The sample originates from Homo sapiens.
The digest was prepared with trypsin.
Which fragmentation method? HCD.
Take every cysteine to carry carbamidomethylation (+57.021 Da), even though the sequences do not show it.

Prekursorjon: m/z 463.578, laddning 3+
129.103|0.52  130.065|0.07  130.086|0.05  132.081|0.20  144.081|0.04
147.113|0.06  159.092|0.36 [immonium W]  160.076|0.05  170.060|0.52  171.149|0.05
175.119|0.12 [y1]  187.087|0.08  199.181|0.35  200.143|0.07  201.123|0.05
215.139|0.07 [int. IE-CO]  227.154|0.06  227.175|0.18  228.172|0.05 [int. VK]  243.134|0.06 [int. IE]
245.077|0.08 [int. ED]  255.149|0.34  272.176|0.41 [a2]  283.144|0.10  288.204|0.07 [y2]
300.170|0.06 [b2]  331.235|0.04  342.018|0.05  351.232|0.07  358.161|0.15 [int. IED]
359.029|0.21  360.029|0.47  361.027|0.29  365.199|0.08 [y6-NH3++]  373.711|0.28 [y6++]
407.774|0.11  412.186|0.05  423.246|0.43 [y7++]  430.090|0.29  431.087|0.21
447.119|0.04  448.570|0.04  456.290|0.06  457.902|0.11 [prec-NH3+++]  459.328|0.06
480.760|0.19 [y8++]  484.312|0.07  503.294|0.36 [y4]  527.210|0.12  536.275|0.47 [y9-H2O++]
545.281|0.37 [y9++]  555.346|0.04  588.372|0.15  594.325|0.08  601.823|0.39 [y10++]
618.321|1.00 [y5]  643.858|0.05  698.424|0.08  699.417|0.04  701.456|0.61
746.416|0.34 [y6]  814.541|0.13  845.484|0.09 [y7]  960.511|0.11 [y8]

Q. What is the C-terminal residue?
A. R, that is, arginine.

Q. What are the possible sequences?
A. WIEDVKDSQLR
Match probability: 99%
Runners-up: n/a

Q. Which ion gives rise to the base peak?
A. Peak at m/z 618.321, assigned y5: the last 5 residues (DSQLR), charge 1+.

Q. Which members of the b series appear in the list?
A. b2.